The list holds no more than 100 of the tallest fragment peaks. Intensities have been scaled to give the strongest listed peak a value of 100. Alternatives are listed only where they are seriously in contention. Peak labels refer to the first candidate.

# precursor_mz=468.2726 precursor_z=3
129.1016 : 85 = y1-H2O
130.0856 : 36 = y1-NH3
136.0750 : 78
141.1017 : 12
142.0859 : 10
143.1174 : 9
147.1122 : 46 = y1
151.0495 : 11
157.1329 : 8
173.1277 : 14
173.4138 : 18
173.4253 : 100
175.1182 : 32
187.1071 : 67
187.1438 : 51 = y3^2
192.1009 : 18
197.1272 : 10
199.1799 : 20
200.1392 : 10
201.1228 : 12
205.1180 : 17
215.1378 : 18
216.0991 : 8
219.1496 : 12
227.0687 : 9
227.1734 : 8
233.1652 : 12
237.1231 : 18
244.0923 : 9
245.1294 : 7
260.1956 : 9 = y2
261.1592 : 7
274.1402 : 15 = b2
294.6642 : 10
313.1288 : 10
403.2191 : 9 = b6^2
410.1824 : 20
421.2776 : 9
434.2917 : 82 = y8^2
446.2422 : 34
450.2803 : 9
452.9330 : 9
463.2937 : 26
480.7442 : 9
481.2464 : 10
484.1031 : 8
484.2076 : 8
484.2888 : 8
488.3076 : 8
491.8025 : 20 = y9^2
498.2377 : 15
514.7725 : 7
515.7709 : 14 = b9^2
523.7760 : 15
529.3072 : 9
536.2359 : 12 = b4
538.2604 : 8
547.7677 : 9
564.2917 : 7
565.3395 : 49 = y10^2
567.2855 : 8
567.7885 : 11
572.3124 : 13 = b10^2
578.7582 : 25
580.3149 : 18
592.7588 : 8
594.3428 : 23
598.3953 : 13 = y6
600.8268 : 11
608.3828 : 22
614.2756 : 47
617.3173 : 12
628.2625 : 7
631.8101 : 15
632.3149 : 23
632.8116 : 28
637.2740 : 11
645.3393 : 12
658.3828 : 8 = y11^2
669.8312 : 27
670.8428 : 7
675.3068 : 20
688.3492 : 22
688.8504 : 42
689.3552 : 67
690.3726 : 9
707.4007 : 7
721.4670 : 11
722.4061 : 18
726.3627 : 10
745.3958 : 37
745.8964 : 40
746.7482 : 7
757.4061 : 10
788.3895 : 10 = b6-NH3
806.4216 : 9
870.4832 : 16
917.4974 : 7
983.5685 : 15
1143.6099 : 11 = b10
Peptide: SK[+58.0055]FDLRPAGIIK
Confidence: leaning, 75%

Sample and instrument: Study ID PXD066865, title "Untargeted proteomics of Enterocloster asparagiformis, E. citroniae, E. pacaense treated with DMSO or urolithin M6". Anaerobic cultures treated 4 h with 50 µM urolithin M6 or DMSO; cells pelleted, PBS-washed, sonicated in Tris/NaCl lysis buffer with protease inhibitors; soluble proteins analysed by untargeted LC-MS/MS on an Orbitrap Fusion. The protease here was trypsin. The mass spectrometer used for acquisition was Orbitrap Fusion.